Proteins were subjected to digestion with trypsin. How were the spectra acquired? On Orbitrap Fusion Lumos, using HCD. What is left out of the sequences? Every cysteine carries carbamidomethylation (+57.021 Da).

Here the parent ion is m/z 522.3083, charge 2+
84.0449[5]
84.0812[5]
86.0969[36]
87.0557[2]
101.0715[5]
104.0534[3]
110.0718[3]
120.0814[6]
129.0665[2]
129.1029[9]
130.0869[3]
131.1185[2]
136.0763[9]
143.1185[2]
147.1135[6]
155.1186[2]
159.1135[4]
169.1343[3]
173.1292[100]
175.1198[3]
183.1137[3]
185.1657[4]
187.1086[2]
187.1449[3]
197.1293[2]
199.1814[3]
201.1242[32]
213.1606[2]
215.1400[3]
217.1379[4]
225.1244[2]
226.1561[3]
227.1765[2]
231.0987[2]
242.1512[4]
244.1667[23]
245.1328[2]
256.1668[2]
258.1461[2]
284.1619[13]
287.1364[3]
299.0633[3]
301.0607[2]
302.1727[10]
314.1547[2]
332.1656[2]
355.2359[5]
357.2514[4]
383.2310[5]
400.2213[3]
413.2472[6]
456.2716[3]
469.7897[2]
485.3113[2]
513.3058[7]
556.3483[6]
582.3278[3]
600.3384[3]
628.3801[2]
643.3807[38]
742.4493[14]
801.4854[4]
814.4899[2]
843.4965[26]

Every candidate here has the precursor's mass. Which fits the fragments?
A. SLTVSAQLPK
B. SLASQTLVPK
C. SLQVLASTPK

(A)
Ion types: b and y; matched: 10 for A, 4 for B and 4 for C.

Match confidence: firm, 99%
Fragment annotation:
* 147.1135 = y1
* 244.1667 = y2
* 357.2514 = y3
* 485.3113 = y4
* 556.3483 = y5
* 643.3807 = y6
* 742.4493 = y7
* 843.4965 = y8
* 201.1242 = b2
* 302.1727 = b3
* 129.1029 = y1-H2O
* 130.0869 = y1-NH3
* 226.1561 = y2-H2O
* 413.2472 = y8-H2O++
* 469.7897 = y9-H2O++
* 183.1137 = b2-H2O
* 284.1619 = b3-H2O
* 383.2310 = b4-H2O
* 173.1292 = a2
* 513.3058 = precursor-H2O++
* 159.1135 = int(VS-CO)
* 187.1086 = int(VS)
* 187.1449 = int(LT-CO)
* 197.1293 = int(LT-H2O)
* 215.1400 = int(LT)
* 242.1512 = int(QL)
* 258.1461 = int(VSA)
* 287.1364 = int(SAQ)
* 400.2213 = int(SAQL)
* 84.0449 = imm Q-NH3
* 84.0812 = imm K-NH3
* 86.0969 = imm L/I
* 101.0715 = imm Q